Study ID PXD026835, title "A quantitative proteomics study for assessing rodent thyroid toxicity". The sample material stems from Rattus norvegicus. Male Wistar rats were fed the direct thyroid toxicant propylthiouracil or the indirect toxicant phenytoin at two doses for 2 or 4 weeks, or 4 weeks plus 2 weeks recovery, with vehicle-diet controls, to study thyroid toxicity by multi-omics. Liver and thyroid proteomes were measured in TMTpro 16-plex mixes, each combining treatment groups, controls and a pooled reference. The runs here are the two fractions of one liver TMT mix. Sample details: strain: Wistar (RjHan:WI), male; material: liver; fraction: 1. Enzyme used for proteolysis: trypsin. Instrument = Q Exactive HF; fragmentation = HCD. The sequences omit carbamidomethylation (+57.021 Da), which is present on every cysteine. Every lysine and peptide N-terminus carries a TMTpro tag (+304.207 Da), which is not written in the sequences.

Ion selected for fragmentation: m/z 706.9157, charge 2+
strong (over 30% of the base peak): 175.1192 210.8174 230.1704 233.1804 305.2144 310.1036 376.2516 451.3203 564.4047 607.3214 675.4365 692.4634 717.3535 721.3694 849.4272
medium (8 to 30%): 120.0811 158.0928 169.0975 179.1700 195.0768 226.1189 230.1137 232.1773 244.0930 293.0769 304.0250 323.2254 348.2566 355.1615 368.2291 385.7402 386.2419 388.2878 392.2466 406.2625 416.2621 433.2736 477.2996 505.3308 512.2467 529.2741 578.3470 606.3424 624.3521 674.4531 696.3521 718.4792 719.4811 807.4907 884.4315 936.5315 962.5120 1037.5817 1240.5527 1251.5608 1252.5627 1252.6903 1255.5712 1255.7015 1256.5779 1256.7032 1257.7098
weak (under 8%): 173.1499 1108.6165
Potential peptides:
* ATEDQLK	0.99
Modified residues: only the fixed ones
Theoretical neutral mass: 1411.8168 Da
Precursor mass error: +0.0 ppm
Matched intensity: 41%
Bond coverage: 6 of 6
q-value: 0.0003
Protein: Albumin (Alb, P02770)
Location: 563-569
Residues whose order the peaks leave open: none
Fragment ions:
cleaved tag	305.2144
a1	348.2566
b1	376.2516
y1	451.3203
b2	477.2996
y2	564.4047
a3	578.3470
b3	606.3424
y3-H2O	674.4531
y3-NH3	675.4365
y3	692.4634
b4	721.3694
y4	807.4907
b5	849.4272
y5	936.5315
b6	962.5120
y6	1037.5817